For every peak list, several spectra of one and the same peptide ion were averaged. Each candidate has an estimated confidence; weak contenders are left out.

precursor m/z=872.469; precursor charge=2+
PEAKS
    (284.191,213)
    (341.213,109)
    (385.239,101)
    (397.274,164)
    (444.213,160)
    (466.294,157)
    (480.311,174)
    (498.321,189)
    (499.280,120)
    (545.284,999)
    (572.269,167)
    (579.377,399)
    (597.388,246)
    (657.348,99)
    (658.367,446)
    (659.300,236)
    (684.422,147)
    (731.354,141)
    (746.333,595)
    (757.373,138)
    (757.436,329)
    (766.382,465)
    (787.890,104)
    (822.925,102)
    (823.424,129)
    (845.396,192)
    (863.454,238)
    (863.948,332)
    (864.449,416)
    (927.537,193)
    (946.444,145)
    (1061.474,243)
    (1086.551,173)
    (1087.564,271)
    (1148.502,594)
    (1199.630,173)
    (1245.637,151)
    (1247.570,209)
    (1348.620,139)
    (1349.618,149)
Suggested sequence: VLQGTGTC(cam)GIVLPEATK
Confidence: secure, 99%
Close rivals: none in contention
Modified residues: carbamidomethylation on C8 | Molecular formula: C75H130N20O25S | Theoretical neutral mass: 1742.9237 Da | Backbone bonds with an ion: 9 of 16
Labelled peaks: 341.21: b3, 499.28: b5, 545.28: y5, 657.35: b7, 658.37: y6, 757.37: y15-18^2+, 757.44: y7, 766.38: y15^2+, 822.93: y16^2+, 823.42: y16^2+ iso1, 863.45: precursor-18^2+, 863.95: precursor-17^2+, 864.45: precursor-17^2+ iso1, 927.54: y9, 1086.55: b11, 1087.56: y10, 1199.63: b12, 1245.64: y12

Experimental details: The sample analysed here came from Zea mays. Ion dissociation was performed by CID.